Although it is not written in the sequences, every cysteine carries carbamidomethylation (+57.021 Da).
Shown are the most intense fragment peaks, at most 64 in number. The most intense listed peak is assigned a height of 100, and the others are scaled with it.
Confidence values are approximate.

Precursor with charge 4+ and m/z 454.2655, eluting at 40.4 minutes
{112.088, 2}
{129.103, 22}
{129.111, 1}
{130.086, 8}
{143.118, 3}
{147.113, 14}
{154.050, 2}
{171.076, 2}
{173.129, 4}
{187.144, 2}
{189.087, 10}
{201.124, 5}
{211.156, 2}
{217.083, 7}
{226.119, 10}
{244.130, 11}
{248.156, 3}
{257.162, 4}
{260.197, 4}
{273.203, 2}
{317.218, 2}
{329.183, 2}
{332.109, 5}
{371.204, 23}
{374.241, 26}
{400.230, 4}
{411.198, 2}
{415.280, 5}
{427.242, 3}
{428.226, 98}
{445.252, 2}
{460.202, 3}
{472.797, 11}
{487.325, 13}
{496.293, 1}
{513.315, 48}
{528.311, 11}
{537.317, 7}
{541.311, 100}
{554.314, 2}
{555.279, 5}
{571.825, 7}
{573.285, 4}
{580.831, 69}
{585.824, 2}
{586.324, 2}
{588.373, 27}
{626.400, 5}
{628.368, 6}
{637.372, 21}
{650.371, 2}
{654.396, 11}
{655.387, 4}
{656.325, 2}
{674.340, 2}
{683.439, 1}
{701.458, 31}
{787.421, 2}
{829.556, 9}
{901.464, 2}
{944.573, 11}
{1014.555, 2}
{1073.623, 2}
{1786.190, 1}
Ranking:
#1 RVDGILSEDKLTIGGIK: 0.99
Mods: none
Precursor mass error: +1.1 ppm
Taxon: Homo sapiens
Measured neutral mass: 1813.033 Da
Ions assigned: [(147.11, "y1"), (260.20, "y2"), (317.22, "y3"), (374.24, "y4"), (487.33, "y5"), (588.37, "y6"), (701.46, "y7"), (829.56, "y8"), (415.28, "y8^2"), (944.57, "y9"), (472.80, "y9^2"), (1073.62, "y10"), (537.32, "y10^2"), (580.83, "y11^2"), (637.37, "y12^2"), (371.20, "b3"), (428.23, "b4"), (541.31, "b5"), (654.40, "b6"), (129.10, "y1-18"), (130.09, "y1-17"), (528.31, "y10-18^2"), (571.83, "y11-18^2"), (628.37, "y12-18^2"), (411.20, "b4-17"), (129.11, "a1"), (400.23, "a4"), (513.32, "a5"), (626.40, "a6"), (173.13, "internal-LS-28"), (189.09, "internal-SE-28"), (201.12, "internal-LS"), (217.08, "internal-SE"), (244.13, "internal-DK"), (329.18, "internal-TIGG"), (332.11, "internal-SED"), (460.20, "internal-SEDK"), (112.09, "immonium R-17")]

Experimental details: The analysed material came from Homo sapiens. Fragmentation used: HCD.